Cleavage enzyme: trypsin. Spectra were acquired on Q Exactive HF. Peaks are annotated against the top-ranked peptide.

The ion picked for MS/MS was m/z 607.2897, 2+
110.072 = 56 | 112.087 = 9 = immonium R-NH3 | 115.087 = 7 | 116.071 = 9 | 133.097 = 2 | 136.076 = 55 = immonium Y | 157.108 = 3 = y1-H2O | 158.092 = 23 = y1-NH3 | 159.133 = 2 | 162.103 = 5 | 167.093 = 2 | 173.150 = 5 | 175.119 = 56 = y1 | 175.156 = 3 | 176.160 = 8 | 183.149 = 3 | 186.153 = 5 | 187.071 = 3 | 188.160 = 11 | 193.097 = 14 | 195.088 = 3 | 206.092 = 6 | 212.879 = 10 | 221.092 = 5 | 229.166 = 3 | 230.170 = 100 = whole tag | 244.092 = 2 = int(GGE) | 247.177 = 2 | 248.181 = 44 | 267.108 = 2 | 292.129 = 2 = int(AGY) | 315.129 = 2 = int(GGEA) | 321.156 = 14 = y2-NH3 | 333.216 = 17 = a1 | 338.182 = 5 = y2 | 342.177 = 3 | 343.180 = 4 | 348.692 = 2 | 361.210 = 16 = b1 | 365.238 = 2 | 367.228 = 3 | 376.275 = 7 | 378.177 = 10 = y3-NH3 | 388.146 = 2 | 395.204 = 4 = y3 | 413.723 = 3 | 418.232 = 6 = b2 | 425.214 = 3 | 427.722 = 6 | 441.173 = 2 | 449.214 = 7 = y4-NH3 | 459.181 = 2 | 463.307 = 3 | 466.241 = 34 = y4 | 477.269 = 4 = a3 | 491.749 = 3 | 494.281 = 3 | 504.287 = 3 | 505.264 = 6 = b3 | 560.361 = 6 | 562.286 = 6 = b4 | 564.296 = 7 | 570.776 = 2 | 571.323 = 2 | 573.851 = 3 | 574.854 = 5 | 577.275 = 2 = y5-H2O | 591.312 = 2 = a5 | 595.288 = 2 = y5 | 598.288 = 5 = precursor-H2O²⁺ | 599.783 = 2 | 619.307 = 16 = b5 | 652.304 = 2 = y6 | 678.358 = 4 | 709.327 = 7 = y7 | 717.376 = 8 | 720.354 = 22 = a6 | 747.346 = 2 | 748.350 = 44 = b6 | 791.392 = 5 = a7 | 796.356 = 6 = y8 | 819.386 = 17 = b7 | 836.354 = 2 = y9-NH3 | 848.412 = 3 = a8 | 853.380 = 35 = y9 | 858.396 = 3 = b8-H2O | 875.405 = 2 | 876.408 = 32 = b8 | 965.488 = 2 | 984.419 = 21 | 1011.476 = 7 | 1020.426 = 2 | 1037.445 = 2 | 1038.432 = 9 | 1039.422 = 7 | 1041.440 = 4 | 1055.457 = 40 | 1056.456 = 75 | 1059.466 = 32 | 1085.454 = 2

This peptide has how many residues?
It has 10 residues.

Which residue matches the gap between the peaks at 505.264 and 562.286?
It works out to 57.022, which fits glycine (G) (residue mass 57.021).

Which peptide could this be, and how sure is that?
(tmt)-MGSGGEAGYR, confident